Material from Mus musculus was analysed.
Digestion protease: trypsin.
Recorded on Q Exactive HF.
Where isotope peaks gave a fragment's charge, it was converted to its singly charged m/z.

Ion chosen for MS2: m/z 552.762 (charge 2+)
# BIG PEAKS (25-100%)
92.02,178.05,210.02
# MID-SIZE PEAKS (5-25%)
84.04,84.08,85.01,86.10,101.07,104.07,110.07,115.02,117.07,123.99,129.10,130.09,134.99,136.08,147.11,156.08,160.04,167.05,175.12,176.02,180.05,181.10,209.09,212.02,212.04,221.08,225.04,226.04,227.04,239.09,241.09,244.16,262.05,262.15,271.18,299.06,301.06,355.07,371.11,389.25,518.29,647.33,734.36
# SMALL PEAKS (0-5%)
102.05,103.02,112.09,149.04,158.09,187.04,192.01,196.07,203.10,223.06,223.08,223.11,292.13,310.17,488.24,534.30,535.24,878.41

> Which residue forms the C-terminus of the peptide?
That is arginine (R).

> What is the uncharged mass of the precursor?
The m/z less the proton mass (1.00728), all multiplied by 2, is 1103.509 Da.

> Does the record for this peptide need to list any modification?
No reportable modification.

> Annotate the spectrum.
Imm-L/I (86.10); y1 (175.12); b2-H2O (209.09); y6 (734.36); y4 (518.29); Imm-E-H2O (84.04); y3 (389.25); y5 (647.33); y2-NH3 (271.18); a1 (102.05); Imm-R-NH3 (112.09); y9++ (488.24); y8 (878.41); y1-NH3 (158.09)

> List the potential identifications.
EPGSSEETLR, probability 0.99

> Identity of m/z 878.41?
You are looking at y8 at m/z 878.41, which corresponds to the last 8 residues (GSSEETLR), charge 1+.